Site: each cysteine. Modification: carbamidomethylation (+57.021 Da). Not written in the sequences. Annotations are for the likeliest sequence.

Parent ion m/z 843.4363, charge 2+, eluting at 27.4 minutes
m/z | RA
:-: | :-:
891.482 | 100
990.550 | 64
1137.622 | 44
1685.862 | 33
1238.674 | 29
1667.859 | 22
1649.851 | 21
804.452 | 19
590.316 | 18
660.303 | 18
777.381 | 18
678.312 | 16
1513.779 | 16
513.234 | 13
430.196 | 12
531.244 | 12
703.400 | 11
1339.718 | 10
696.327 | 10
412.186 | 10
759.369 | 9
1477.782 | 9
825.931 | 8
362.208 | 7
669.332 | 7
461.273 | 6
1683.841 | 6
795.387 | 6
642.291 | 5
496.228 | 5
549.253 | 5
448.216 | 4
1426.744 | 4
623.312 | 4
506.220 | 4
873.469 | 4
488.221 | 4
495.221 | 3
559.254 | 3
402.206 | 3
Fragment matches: 362.21 y4, 430.20 b5-H2O, 461.27 y5, 531.24 b6-H2O, 549.25 b6, 590.32 y6, 678.31 b7-H2O, 696.33 b7, 703.40 y7, 777.38 b8-H2O, 795.39 b8, 804.45 y8, 873.47 y9-H2O, 891.48 y9, 990.55 y10, 1137.62 y11, 1238.67 y12, 1339.72 y13, 1426.74 y14, 1513.78 y15, 1685.86 parent
Candidate: TASSTTFVSTIEVGSAK, high
Modified residues: none | Calculated mass: 1684.8519 Da | Intensity explained: 74% | Cleavages seen: 12 of 16 | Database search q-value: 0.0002 | Measured neutral mass: 1684.858 Da | Termini: one end was not made by the enzyme

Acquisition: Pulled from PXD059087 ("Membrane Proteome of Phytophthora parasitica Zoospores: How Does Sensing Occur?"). Derived from Phytophthora nicotianae. The peptides result from digestion with trypsin. The instrument in this experiment was timsTOF Pro.